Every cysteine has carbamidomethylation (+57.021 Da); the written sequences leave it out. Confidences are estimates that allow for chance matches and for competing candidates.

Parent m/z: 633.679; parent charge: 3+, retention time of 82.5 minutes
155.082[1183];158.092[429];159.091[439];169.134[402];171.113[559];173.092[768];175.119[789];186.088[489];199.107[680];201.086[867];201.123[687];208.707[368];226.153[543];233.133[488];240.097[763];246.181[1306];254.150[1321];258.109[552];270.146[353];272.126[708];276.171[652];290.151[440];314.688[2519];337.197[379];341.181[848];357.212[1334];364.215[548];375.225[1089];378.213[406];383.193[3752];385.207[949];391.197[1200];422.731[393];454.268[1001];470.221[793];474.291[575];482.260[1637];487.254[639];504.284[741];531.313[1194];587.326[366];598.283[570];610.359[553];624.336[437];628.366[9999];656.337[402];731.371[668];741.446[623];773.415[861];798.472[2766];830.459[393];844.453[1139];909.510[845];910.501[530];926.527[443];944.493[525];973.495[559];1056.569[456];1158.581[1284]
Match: FKDIPTAAEQGLPGVEVK - firm, 99%
Modifications: none
Theoretical neutral mass: 1898.0149 Da
Bonds covered: 13 of 17
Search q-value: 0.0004
Protein's organism: Cupriavidus metallidurans
Measured neutral mass: 1898.015 Da
Cleavage: one end was not made by the enzyme
Order not shown by the fragments: F1-K2, P5-A7, V17-K18
Matched peaks:
ion	m/z
y2	246.181
y3	375.225
y4	474.291
y5	531.313
y6	628.366
y6^2	314.688
y7	741.446
y8	798.472
y9	926.527
b2	276.171
b3	391.197
b4	504.284
b7	773.415
b8	844.453
b8^2	422.731
b9	973.495
b9^2	487.254
b11	1158.581
y3-H2O	357.212
y6-H2O	610.359
y9-NH3	909.510
b7-H2O^2	378.213
internal PG	155.082
internal QG-CO	158.092
internal GL	171.113
internal TA	173.092
internal QG	186.088
internal PT	199.107
internal AE	201.086
internal EQ-H2O	240.097
internal PGV	254.150
internal EQ	258.109
internal PTA	270.146
internal AAE	272.126
internal PTAA	341.181
internal PGVE	383.193
internal GVEV	385.207
internal KDIP	454.268
internal PTAAE	470.221
internal PGVEV	482.260
internal PTAAEQ	598.283

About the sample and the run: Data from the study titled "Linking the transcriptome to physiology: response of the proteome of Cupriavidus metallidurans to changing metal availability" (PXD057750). Species: Cupriavidus metallidurans CH34. Conditions of this sample: medium: Tris-buffered mineral salt medium with sodium gluconate. Proteolytic enzyme: trypsin. These are HCD spectra acquired on Orbitrap Exploris 480.